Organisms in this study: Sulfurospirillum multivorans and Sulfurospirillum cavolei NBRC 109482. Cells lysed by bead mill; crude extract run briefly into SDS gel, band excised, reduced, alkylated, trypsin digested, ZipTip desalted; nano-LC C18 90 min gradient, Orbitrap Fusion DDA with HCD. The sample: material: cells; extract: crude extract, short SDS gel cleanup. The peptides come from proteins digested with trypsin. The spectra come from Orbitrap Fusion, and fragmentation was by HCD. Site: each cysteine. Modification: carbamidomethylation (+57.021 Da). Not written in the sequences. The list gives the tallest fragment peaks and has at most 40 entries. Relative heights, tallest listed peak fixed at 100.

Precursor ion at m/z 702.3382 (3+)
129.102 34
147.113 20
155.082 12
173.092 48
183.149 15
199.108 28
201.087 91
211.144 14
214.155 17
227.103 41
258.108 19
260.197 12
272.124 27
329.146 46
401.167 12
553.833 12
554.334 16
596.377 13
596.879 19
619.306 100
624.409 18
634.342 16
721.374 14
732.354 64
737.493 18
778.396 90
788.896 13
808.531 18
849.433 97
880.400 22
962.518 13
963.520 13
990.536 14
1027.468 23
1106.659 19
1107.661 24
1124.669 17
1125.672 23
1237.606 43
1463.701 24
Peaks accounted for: {"147.113": "y1 +K", "880.400": "y7", "1027.468": "y8 +F", "1237.606": "y10 +PL", "619.306": "y10^2+", "1463.701": "y12 +PE", "732.354": "y12^2+", "788.896": "y13^2+ +I", "201.087": "b2 +AE", "272.124": "b3 +A", "401.167": "b4 +E", "129.102": "y1-H2O", "173.092": "a2", "183.149": "int(IP-CO)", "199.108": "int(PE-CO)", "211.144": "int(IP)", "227.103": "int(PE)", "258.108": "int(EQ)", "329.146": "int(AEQ)"}
Suggested sequence: AEAEQIPEPLFSHTFTCK, probability 99%
Modified residues: only the fixed ones
Formula: C94H141N23O30S
Calculated mass: 2103.9935 Da
Intensity explained: 58%
Cleavages seen: 9 of 17
Protein match: Exodeoxyribonuclease III (exoA, A0AA86AMA3)
Residues: 38-55
Species: Sulfurospirillum multivorans
Precursor neutral mass: 2103.993 Da
Order not fixed by the main ion series: A1-E2, P7-E8, P9-L10, S12-C17